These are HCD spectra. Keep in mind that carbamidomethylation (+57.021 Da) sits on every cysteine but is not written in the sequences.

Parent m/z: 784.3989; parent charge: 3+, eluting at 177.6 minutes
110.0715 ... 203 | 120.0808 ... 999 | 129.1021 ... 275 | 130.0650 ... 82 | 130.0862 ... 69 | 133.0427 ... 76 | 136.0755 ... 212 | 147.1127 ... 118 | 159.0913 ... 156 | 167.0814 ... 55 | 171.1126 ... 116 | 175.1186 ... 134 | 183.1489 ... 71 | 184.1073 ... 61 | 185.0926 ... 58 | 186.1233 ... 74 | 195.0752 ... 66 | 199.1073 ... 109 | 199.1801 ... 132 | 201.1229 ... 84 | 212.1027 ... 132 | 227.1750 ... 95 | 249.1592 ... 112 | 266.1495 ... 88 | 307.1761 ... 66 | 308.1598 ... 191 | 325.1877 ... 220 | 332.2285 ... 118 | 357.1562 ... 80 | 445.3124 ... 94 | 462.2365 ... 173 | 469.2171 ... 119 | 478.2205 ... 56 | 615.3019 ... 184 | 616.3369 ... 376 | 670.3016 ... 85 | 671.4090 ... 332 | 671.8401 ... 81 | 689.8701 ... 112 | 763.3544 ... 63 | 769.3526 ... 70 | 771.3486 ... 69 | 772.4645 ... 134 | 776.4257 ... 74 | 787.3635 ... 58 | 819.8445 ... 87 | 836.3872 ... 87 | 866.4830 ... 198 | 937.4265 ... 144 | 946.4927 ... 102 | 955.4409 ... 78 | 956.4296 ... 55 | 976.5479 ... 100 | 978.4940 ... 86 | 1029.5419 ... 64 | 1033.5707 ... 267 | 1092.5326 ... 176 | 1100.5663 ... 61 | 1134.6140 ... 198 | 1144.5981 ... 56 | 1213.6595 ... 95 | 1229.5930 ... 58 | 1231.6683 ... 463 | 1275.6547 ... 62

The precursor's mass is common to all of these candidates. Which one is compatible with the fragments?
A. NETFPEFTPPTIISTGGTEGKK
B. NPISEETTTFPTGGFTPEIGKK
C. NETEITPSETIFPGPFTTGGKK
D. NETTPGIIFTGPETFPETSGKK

Best fit: B

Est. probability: 99%
Assigned peaks:
m/z 120.08: immonium F
m/z 129.10: y1-H2O
m/z 130.09: y1-NH3
m/z 147.11: y1
m/z 171.11: internal IG
m/z 184.11: a2
m/z 186.12: internal GK
m/z 195.08: b2-NH3
m/z 199.11: internal PT
m/z 201.12: internal IS
m/z 212.10: b2
m/z 307.18: b3-H2O
m/z 308.16: b3-NH3
m/z 325.19: b3
m/z 332.23: y3
m/z 445.31: y4
m/z 616.34: y12++
m/z 670.30: b6
m/z 671.41: y6
m/z 689.87: y13++
m/z 771.35: b7
m/z 955.44: b9-H2O
m/z 976.55: y9
m/z 1033.57: y10
m/z 1134.61: y11
m/z 1213.66: y12-H2O
m/z 1231.67: y12